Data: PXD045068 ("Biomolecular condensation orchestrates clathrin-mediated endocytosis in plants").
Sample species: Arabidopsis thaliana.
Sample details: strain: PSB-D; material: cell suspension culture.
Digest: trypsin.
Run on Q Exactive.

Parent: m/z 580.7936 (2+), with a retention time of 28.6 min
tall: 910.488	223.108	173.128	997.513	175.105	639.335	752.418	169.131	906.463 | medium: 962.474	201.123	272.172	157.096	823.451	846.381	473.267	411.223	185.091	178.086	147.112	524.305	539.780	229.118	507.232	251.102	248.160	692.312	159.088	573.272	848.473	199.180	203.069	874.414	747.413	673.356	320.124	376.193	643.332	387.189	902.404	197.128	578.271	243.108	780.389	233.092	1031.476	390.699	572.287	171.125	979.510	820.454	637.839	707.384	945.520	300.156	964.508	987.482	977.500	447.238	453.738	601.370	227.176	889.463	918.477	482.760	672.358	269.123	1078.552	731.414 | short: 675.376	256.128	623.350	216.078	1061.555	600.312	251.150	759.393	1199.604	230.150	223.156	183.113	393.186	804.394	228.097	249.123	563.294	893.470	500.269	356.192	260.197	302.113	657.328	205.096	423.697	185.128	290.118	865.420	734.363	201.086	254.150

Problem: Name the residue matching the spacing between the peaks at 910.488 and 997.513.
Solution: The spacing of 87.025 matches serine (S), whose residue mass is 87.032.

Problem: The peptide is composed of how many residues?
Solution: A total of 10 residues.

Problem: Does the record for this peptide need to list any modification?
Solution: No modification to report.

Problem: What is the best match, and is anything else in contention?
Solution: YSSAIDLYTK
Match confidence: 0.99

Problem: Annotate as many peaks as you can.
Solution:
147.112	y1
223.108	a2
230.150	y2-H2O
233.092	b2-H2O
248.160	y2
251.102	b2
300.156	int(AID)
320.124	b3-H2O
387.189	int(SAID)
411.223	y3
447.238	y8-NH3^2
524.305	y4
572.287	prec-NH3^2
639.335	y5
752.418	y6
823.451	y7
893.470	y8-NH3
910.488	y8
979.510	y9-H2O
997.513	y9

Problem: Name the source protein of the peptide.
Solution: Serine/threonine-protein phosphatase 5 (PAPP5, Q84XU2), residues 29 to 38 (shared; other genes: 2).

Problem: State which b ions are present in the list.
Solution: b2.

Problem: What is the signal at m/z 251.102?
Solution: The peak at m/z 251.102 is b2: the first 2 residues (YS), charge 1+.